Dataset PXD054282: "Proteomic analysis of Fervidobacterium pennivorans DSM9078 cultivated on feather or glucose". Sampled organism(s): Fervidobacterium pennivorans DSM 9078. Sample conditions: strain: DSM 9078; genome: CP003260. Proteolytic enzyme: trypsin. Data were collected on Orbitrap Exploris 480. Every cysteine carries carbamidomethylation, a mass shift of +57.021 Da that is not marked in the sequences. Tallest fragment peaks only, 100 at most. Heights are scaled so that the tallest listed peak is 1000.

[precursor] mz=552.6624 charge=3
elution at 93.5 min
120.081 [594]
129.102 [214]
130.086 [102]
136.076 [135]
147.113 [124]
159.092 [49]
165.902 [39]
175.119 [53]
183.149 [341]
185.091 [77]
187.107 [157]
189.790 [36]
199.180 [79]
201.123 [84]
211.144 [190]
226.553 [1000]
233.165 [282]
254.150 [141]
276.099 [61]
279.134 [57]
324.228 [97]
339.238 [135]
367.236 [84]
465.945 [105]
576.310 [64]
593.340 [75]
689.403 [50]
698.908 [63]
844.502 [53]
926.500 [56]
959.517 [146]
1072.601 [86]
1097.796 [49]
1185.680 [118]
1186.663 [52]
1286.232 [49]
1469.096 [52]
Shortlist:
#1 FIPILLDEADRIIK	90%
Molecular formula: C78H130N18O21 | Precursor mass error: -0.3 ppm | Organism: Fervidobacterium pennivorans | Stretches of unproven order: F1-I2, P3-I4, E8-I12
Identified fragments:
- 120.081: imm. F
- 129.102: y1-H2O
- 130.086: y1-NH3
- 147.113: y1
- 233.165: a2
- 324.228: int IPI
- 465.945: y12+++
- 593.340: y10++
- 689.403: y12-H2O++
- 698.908: b12++
- 844.502: y7
- 959.517: y8
- 1072.601: y9
- 1185.680: y10